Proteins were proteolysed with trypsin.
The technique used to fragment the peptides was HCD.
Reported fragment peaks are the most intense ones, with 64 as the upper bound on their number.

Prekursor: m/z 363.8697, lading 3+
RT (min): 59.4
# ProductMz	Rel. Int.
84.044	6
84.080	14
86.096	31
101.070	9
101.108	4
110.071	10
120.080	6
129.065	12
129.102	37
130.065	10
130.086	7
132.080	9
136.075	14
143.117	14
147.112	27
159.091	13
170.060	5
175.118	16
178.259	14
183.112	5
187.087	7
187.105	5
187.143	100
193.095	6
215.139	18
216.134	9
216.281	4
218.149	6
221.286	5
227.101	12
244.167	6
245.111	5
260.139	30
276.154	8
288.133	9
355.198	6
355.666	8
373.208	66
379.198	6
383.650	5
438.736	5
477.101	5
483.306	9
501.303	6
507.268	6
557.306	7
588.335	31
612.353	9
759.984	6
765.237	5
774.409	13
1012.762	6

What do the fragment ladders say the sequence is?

The 3+ precursor at m/z 363.8697 corresponds to a neutral mass of 1088.587 Da.

y series, reading in from the C-terminus, initial value water plus a proton (19.018):
y1 147.112: +128.094 = K
y2 276.154: +129.042 = E
y3 373.208: +97.054 = P
y4 501.303: +128.095 = K
y5 588.335: +87.032 = S
y6 774.409: +186.074 = W
Interval from the last y ion to the full peptide (MH+): 315.19 = a gap that this step does not resolve

Combined: {315.19}WSKPEK. These steps give only the mass of each gap.

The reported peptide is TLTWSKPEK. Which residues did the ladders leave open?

TLT weighs 315.179, for the gap of 315.19.
The whole peptide comes to 1088.587 Da, against 1088.587 measured.

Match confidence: 99%
Assignments:
84.044  imm. E-H2O
84.080  imm. K-NH3
86.096  imm. L/I
101.108  imm. K
129.102  y1-H2O
130.086  y1-NH3
147.112  y1
159.091  imm. W
187.105  y3^2
187.143  a2
215.139  b2
216.134  int SK
227.101  int PE
260.139  int TW-CO
276.154  y2
288.133  int TW
355.198  y3-H2O
373.208  y3
379.198  y6-NH3^2
501.303  y4
588.335  y5
774.409  y6